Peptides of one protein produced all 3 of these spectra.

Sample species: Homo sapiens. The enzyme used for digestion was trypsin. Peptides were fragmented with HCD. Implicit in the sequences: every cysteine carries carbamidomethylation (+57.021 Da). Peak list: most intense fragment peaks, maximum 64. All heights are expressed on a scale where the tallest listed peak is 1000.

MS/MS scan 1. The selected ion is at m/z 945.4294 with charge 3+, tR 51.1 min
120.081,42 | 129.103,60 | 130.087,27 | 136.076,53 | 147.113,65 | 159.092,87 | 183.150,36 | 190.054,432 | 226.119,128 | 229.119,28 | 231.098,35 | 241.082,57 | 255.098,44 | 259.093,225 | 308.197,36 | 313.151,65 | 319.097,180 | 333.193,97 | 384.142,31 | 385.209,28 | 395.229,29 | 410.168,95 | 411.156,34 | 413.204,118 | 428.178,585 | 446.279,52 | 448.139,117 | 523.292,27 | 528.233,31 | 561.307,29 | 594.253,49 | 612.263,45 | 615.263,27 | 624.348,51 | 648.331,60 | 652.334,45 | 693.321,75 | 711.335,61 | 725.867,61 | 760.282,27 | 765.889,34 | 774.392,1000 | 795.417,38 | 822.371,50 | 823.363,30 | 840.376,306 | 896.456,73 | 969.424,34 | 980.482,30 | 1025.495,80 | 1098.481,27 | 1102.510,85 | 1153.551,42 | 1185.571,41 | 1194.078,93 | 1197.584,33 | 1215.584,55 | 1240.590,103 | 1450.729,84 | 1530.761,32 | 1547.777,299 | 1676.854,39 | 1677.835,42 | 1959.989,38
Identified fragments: 120.08 -> imm. F, 129.10 -> y1-18, 130.09 -> y1-17, 147.11 -> y1, 159.09 -> imm. W, 190.05 -> b1, 226.12 -> int PQ, 229.12 -> int VE, 231.10 -> int ET, 241.08 -> int EE-18, 255.10 -> b2-64, 259.09 -> int EE, 308.20 -> int PPL, 313.15 -> int PQS, 319.10 -> b2, 333.19 -> y2, 384.14 -> b3-64, 395.23 -> int PPLS, 413.20 -> int PSVE, 428.18 -> int PQSD, 446.28 -> y3, 448.14 -> b3, 523.29 -> int PPLSQ, 561.31 -> y4, 612.26 -> int PQSDPS, 648.33 -> y5, 652.33 -> int PPLSQE, 725.87 -> y12^2, 760.28 -> b6, 774.39 -> y13^2, 896.46 -> y7, 980.48 -> y17^2, 1025.50 -> y8, 1153.55 -> y9, 1185.57 -> y21-17^2, 1194.08 -> y21^2, 1240.59 -> y10, 1450.73 -> y12, 1530.76 -> y13-17, 1547.78 -> y13, 1959.99 -> y17
Potential peptides:
1. [Acetyl]-M[Oxidation]EEPQSDPSVEPPLSQETFSDLWK - almost certain

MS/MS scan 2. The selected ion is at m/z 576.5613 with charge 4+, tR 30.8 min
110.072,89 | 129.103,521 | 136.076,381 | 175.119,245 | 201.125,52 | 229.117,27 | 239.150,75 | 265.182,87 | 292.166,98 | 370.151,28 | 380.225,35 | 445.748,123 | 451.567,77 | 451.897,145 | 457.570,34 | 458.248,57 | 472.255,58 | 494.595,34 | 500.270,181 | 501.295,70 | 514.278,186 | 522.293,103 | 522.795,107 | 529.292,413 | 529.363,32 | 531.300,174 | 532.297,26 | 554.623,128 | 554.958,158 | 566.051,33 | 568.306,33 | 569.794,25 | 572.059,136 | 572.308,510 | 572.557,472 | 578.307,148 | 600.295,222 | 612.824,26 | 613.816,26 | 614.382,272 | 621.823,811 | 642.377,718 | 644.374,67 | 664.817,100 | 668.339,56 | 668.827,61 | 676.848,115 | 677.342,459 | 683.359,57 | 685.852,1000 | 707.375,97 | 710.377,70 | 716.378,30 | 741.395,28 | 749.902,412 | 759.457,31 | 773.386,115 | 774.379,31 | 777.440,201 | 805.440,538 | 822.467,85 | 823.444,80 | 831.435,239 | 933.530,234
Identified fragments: 110.07 -> imm. H, 136.08 -> imm. Y, 175.12 -> y1, 201.13 -> int EV-28, 229.12 -> int EV, 239.15 -> b2-17, 265.18 -> y4^2, 292.17 -> int YK, 380.23 -> y6^2, 445.75 -> y7^2, 457.57 -> y11^3, 472.26 -> int KQSQ, 500.27 -> y12^3, 501.30 -> a5, 514.28 -> y8^2, 522.29 -> b9-18^2, 522.80 -> b9-18^2 iso1, 529.29 -> b5, 529.36 -> y4, 531.30 -> b9^2, 554.62 -> y13^3, 554.96 -> y13^3 iso1, 569.79 -> y9-17^2, 572.06 -> parent-18^4, 572.31 -> parent-17^4, 572.56 -> parent-17^4 iso1, 578.31 -> y9^2, 612.82 -> y10-18^2, 614.38 -> a6, 621.82 -> y10^2, 642.38 -> b6, 676.85 -> y11-18^2, 677.34 -> y11-17^2, 683.36 -> y17^3, 685.85 -> y11^2, 707.38 -> b12^2, 710.38 -> b18^3, 749.90 -> y12^2, 777.44 -> a7, 805.44 -> b7, 831.44 -> y13^2, 933.53 -> b8
Potential peptides:
1. VRAMAIYKQSQHMTEVVRR - almost certain

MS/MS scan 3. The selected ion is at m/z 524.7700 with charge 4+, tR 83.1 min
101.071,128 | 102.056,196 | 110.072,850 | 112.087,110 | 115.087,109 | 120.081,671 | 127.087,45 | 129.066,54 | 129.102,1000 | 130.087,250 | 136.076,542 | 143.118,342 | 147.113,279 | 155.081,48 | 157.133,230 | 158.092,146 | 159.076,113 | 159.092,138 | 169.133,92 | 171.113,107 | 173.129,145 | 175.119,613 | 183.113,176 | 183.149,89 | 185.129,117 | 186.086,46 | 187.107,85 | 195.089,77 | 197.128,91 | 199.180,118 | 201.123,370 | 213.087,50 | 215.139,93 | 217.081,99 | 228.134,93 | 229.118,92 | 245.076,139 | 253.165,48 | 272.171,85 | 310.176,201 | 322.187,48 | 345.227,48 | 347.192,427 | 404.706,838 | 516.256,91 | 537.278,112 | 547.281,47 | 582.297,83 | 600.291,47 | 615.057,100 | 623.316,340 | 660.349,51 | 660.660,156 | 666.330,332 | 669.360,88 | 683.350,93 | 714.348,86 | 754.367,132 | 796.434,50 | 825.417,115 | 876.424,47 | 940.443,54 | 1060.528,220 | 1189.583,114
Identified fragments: 102.06 -> imm. E, 112.09 -> imm. R-17, 120.08 -> imm. F, 136.08 -> imm. Y, 158.09 -> y1-17, 175.12 -> y1, 201.12 -> a2, 228.13 -> int NL, 229.12 -> b2, 322.19 -> y2, 347.19 -> y5^2, 404.71 -> y6^2, 537.28 -> y4, 600.29 -> y9^2, 623.32 -> y15^3, 666.33 -> y16^3, 669.36 -> b6, 714.35 -> y11^2, 1060.53 -> b9
Potential peptides:
1. VEGNLRVEYLDDRNTFR - almost certain

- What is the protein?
  Cellular tumor antigen p53 (TP53, P04637).

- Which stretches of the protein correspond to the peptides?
  MEEPQSDPSVEPPLSQETFSDLWK (1-24), VRAMAIYKQSQHMTEVVRR (157-175), VEGNLRVEYLDDRNTFR (197-213).

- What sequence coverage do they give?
  15%, that is 60 of 393 residues.